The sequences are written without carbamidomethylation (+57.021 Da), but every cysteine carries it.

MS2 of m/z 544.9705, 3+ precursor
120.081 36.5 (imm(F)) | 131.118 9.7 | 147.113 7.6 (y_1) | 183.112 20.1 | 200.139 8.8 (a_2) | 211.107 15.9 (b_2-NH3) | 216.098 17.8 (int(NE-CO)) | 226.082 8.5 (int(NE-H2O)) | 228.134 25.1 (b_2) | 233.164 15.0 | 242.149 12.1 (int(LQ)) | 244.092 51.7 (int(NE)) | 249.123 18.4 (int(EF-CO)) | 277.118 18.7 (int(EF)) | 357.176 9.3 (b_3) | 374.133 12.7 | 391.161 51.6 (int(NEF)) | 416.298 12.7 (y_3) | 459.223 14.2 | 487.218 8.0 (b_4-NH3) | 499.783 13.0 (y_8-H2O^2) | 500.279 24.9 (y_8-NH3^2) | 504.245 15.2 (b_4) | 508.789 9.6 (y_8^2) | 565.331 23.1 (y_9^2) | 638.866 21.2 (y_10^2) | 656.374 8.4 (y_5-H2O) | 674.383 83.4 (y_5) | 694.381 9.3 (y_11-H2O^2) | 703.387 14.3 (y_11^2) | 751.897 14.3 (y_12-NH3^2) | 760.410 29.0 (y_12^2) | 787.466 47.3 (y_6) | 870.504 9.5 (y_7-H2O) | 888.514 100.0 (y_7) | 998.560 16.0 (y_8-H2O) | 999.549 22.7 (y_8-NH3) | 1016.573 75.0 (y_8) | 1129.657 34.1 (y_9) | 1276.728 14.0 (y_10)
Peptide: INEFLQTIEERLK
Confidence: 99%
PTMs: none
Monoisotopic mass: 1631.8883 Da
Error: +0.9 ppm
Bond coverage: 10 of 12
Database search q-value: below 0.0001
Protein: Structural maintenance of chromosomes protein (LOC113505843, A0A7E5WUG4)
Protein positions: 189-201
Protein's organism: Trichoplusia ni
Stretches of unproven order: R11-L12

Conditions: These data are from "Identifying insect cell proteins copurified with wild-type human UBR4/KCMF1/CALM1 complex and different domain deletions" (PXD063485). The biological source of the sample is Trichoplusia ni. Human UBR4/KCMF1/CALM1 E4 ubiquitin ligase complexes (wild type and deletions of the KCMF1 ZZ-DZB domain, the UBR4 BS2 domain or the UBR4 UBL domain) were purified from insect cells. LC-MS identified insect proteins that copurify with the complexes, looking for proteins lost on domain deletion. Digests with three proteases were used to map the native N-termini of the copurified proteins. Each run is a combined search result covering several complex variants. Recorded for this sample: strain: High Five cells; material: purified recombinant human UBR4/KCMF1/CALM1 complex with copurified insect proteins; extract: HisTrap affinity and size-exclusion purification. Digest: trypsin. MS instrument: Orbitrap Exploris 480 | fragmentation: HCD.